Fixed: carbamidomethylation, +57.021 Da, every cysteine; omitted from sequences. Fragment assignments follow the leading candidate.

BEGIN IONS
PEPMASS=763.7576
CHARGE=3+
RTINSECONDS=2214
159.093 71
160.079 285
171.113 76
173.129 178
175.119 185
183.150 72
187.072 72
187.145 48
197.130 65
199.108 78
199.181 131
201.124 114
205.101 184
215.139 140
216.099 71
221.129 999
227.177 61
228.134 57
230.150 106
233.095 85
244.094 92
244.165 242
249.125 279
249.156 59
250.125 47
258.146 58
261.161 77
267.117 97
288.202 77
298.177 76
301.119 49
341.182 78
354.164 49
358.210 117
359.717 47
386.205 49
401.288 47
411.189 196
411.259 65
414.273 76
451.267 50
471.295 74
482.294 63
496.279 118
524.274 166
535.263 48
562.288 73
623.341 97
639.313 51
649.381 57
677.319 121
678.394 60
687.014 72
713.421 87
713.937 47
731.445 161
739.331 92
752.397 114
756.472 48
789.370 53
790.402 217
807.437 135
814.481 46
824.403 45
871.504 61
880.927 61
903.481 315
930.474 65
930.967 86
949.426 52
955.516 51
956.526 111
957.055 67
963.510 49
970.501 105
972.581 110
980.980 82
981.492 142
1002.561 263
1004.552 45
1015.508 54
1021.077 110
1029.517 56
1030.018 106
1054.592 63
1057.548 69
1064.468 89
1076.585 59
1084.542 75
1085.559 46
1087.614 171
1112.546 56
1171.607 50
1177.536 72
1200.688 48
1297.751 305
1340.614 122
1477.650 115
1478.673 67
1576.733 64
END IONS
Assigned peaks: y2 = 244.17, y3 = 358.21, y4 = 471.30, y6 = 731.45, y9 = 972.58, y10 = 1087.61, y11 = 1200.69, y12 = 1297.75, y12 2+ = 649.38, y13 2+ = 713.42, y15 2+ = 814.48, y19 2+ = 1021.08, b2 = 249.13, y3-NH3 = 341.18, a2 = 221.13, int. N[+0.9840]GA = 244.09, int. GNLT = 386.21
Likeliest peptide: TFEGNLTTKPIN[+0.9840]GAIFILNPK - very high
Elemental formula: C106H169N25O31; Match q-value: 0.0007; Observed mass: 2288.251 Da; Order not fixed by the main ion series: T1-F2, E3-L6, G13-I15, F16-I17, P20-K21

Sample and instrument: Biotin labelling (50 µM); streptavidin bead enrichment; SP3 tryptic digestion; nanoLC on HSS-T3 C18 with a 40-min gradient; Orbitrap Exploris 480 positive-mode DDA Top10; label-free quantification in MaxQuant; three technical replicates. Experimental condition: organism: Plasmodium falciparum; strain: NF54; extract: streptavidin pull-down of biotinylated proteins; method: nanoLC-MS/MS Orbitrap Exploris 480 DDA positive mode. Digestion enzyme: trypsin. Peptide fragmentation: HCD.